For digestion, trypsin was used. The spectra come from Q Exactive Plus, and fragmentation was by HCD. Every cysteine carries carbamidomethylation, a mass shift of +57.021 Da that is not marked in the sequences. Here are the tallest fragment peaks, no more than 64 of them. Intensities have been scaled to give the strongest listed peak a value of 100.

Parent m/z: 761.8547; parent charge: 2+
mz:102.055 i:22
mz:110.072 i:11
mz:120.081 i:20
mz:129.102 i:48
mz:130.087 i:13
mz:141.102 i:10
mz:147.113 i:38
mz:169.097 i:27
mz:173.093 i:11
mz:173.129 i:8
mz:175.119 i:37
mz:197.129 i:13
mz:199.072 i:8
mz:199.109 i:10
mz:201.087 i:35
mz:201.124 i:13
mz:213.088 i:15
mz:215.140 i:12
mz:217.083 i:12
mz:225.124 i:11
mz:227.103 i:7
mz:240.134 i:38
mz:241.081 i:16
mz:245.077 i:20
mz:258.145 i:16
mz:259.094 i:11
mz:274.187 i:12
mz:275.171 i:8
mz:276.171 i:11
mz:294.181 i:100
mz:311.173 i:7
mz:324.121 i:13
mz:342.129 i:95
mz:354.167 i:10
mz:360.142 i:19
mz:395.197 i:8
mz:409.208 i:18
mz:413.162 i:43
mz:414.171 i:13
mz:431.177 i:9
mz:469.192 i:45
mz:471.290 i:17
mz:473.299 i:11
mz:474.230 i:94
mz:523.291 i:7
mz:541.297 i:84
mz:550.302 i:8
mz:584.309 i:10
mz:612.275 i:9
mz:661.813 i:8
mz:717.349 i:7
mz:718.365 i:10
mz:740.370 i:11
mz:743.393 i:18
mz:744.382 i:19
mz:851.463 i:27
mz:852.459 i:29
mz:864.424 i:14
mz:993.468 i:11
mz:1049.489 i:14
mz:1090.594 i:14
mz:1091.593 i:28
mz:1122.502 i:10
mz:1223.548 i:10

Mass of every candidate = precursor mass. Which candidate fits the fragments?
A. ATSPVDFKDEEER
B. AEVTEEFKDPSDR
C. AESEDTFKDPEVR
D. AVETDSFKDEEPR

B fits best. Compare the matched b and y ions: 2 for A, 11 for B, 5 for C and 5 for D.

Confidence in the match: almost certain
Peak labels: y1 (175.119); y4 (474.230); y6 (717.349); y7 (864.424); y8 (993.468); y9 (1122.502); y10 (1223.548); y10++ (612.275); y11++ (661.813); b2 (201.087); b9 (1049.489); a2 (173.093); int TEE-H2O (342.129); int TEE (360.142); Imm-E (102.055); Imm-F (120.081)